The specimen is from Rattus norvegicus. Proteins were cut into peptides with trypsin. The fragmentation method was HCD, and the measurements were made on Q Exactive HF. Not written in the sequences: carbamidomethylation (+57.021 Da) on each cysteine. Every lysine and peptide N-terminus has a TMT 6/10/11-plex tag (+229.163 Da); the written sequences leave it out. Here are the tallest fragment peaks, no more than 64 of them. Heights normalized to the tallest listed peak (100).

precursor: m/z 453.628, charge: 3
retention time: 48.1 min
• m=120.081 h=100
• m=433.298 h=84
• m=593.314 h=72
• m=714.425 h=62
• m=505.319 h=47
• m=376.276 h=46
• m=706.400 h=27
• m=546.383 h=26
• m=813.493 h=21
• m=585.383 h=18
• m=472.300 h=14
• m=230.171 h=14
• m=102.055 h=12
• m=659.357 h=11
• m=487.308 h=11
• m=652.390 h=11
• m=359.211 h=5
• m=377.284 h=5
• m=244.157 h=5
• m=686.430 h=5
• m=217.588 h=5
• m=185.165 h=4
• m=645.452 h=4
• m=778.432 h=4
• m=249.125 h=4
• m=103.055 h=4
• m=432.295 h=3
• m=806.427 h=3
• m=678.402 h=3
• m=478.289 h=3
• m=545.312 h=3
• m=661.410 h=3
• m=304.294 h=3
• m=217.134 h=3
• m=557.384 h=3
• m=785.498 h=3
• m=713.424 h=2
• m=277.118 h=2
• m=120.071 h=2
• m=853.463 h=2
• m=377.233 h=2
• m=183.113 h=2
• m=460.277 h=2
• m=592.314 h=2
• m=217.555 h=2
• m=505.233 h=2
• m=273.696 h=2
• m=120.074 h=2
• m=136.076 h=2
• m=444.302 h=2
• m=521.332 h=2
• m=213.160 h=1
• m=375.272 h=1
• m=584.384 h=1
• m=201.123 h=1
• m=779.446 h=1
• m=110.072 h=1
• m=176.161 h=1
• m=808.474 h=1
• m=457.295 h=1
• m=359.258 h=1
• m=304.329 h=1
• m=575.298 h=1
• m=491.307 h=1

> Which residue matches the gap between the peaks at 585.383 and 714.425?
Subtraction gives 129.042, which matches the residue mass of glutamate (E) (129.043).

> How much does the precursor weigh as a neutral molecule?
First m/z − 1.00728, then × 3: 1357.862 Da.

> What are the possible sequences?
ELLEVIGK
Estimated confidence: almost certain

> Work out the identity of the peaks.
- y2, 433.298
- b4, 714.425
- y1, 376.276
- y3, 546.383
- b5, 813.493
- b3, 585.383
- b2, 472.300
- tag ion, 230.171
- immonium E, 102.055
- b1, 359.211
- a4, 686.430
- int(VI-CO), 185.165
- y4, 645.452
- a3, 557.384
- a5, 785.498
- y3²⁺, 273.696
- a2, 444.302
- int(VI), 213.160

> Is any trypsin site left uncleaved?
No.

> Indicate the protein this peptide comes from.
Ankyrin repeat and MYND domain-containing protein 2 (Ankmy2, A0A0G2K8N6), residues 15 to 22.

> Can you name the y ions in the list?
y1, y2, y3 and y4.

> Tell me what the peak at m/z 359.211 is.
At m/z 359.211 the ion is b1, which denotes the first residue (E), charge 1+.